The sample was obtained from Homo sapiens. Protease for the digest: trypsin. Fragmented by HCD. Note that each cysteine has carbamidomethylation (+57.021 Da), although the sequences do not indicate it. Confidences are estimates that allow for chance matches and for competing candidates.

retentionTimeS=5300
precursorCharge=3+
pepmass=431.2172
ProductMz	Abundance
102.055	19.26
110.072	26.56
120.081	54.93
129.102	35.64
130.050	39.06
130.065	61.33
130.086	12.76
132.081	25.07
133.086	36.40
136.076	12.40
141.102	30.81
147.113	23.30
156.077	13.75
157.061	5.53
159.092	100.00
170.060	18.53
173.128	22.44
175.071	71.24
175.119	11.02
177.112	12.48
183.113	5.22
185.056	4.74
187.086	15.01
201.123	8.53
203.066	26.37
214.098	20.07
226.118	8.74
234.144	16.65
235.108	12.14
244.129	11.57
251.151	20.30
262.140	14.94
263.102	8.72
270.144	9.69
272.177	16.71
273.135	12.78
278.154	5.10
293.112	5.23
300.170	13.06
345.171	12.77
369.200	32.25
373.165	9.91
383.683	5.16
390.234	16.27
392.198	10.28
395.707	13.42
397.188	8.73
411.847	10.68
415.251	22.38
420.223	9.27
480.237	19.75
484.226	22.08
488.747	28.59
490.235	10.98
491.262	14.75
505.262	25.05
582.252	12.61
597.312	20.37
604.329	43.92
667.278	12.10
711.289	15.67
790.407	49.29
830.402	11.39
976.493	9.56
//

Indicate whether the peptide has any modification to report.
No modifications to list.

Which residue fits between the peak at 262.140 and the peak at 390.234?
The spacing comes out at 128.094. That corresponds to lysine (K), residue mass 128.095.

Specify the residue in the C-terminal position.
Lysine (K)

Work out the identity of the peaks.
ion	m/z
y1-18	129.102
y1-17	130.086
y1	147.113
immonium W	159.092
a2	175.071
b2-18	185.056
b2	203.066
y2-18	244.129
y2	262.140
y3	390.234
y6^2	395.707
y7-17^2	480.237
y7^2	488.747
y4	505.262
y5	604.329
y6	790.407
y7	976.493

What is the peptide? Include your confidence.
DSIWWVDKDK
How sure: 99%

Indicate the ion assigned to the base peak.
Ion immonium W is the peak at m/z 159.092: the immonium ion of tryptophan.

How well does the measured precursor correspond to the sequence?
Error in ppm: +4.1 (calculated m/z 431.2154).